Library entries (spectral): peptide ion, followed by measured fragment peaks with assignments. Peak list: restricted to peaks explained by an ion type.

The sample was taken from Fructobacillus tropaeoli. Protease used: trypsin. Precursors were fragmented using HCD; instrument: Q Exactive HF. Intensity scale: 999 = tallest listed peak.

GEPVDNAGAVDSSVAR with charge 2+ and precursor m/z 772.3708
70.066	999	imm. P
72.081	58	imm. V
159.076	108	a2
169.133	788	internal PV-CO
175.119	69	y1
187.072	134	b2
197.128	299	internal PV
230.078	27	internal DN
246.157	73	y2
284.124	151	b3
312.156	449	internal PVD
355.197	42	a4
383.192	46	b4
426.199	112	internal PVDN
480.212	66	b5-H2O
497.236	101	internal PVDNA
519.289	159	y5
595.235	34	b6-NH3
634.312	128	y6
679.340	36	y14++
733.384	120	y7
861.438	124	y9
How sure: 99%

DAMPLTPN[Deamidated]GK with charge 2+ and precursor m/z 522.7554
70.066	297	imm. P
74.061	14	imm. T
84.081	45	imm. K-NH3
86.097	233	imm. L/I
104.053	999	imm. M
129.102	58	y1-H2O
130.086	25	y1-NH3
147.112	49	y1
159.076	202	a2
169.060	27	b2-H2O
183.149	168	internal PL-CO
187.072	287	b2
204.134	118	y2
211.144	140	internal PL
270.106	17	internal PN[Deamidated]G
312.192	73	internal PLT
314.134	27	internal TPN[Deamidated]
318.111	24	b3
319.162	86	y3
364.202	22	y7++
398.202	91	y4-H2O
416.214	448	y4
517.261	92	y5
630.340	27	y6
727.399	126	y7
How sure: 99%

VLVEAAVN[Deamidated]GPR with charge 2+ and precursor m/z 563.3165
70.066	382	imm. P
72.081	974	imm. V
84.045	66	imm. E-H2O
86.097	999	imm. L/I
102.056	67	imm. E
112.087	22	imm. R-NH3
129.112	23	imm. R
155.081	24	internal GP
175.119	156	y1
185.165	765	a2
187.107	238	internal VN[Deamidated]-CO
201.123	138	internal VE-CO
213.160	730	b2
215.102	47	internal VN[Deamidated]
229.118	172	internal VE
255.145	23	y2-NH3
300.154	62	internal VEA
312.228	68	b3
329.192	462	y3
342.205	33	internal LVE
371.190	26	internal VEAA
413.238	30	internal LVEA
426.210	24	y4-H2O
444.221	136	y4
543.290	49	y5
614.327	98	y6
685.364	143	y7
814.406	91	y8
913.479	26	y9
How sure: 99%

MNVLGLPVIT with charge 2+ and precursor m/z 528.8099
70.066	318	imm. P
72.081	160	imm. V
74.061	79	imm. T
86.097	999	imm. L/I
102.055	40	y1-H2O
104.053	55	imm. M
120.066	148	y1
169.133	72	internal PV-CO
185.164	13	internal VL-CO
197.129	113	internal PV
211.143	18	internal LP
213.160	13	internal VL
214.119	16	internal NV
215.139	19	y2-H2O
233.150	112	y2
246.090	112	b2
268.166	22	internal GLP
270.182	14	internal VLG
310.212	47	internal LPV
345.158	70	b3
384.222	22	internal NVLG
429.273	51	y4
498.239	22	b5-NH3
515.264	37	b5
600.355	18	a6
611.320	33	b6-NH3
628.350	64	b6
How sure: 99%

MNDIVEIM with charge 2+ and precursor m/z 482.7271
72.081	243	imm. V
84.045	51	imm. E-H2O
86.097	999	imm. L/I
87.056	12	imm. N
88.040	14	imm. D
102.055	107	imm. E
104.053	306	imm. M
150.058	520	y1
185.165	25	internal IV-CO
201.123	33	internal DI-CO
213.159	22	internal IV
215.139	32	internal EI-CO
229.118	62	internal DI
230.077	37	internal ND
243.134	20	internal EI
246.092	36	b2
263.141	55	y2
328.186	25	internal DIV
342.204	21	internal IVE
343.160	56	internal NDI
344.092	16	b3-NH3
361.116	205	b3
442.234	22	internal NDIV
446.206	54	a4
457.175	13	b4-NH3
474.204	54	b4
702.321	11	b6
How sure: 95%